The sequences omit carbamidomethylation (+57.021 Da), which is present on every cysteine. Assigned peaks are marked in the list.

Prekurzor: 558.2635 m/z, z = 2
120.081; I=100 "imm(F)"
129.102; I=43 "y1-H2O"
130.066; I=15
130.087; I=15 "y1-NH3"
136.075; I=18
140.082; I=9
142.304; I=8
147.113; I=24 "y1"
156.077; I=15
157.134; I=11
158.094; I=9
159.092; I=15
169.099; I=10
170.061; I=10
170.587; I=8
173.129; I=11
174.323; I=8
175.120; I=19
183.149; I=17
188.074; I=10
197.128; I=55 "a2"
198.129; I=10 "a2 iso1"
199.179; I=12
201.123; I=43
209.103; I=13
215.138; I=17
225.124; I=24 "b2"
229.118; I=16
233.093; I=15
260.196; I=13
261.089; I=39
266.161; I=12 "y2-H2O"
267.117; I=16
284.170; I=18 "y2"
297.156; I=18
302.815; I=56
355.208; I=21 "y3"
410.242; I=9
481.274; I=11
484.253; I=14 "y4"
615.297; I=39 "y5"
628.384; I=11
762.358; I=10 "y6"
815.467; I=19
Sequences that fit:
1. (pyro)-QLEFMEAHK [confident]
Mods: cyclisation to pyroglutamate on the N-terminus; Elemental formula: C50H74N12O15S; Monoisotopic mass: 1114.5117 Da; Error: +0.6 ppm; Share of listed intensity explained: 43%; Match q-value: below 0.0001; Protein match: Glycosyl transferase (PMI3196, B4F152); Position in protein: 106-114; Taxon: Proteus mirabilis; Observed mass: 1114.512 Da; Order not shown by the fragments: Q1-L2

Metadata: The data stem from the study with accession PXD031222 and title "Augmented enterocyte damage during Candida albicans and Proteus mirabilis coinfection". Species in the dataset: Candida albicans and Proteus mirabilis HI4320. Sample details: strain: HI4320; medium: KBM cell culture medium; treatment: none (unconditioned medium); time: 5 h. Peptides were produced with trypsin as the protease. Analysis was carried out on Q Exactive HF.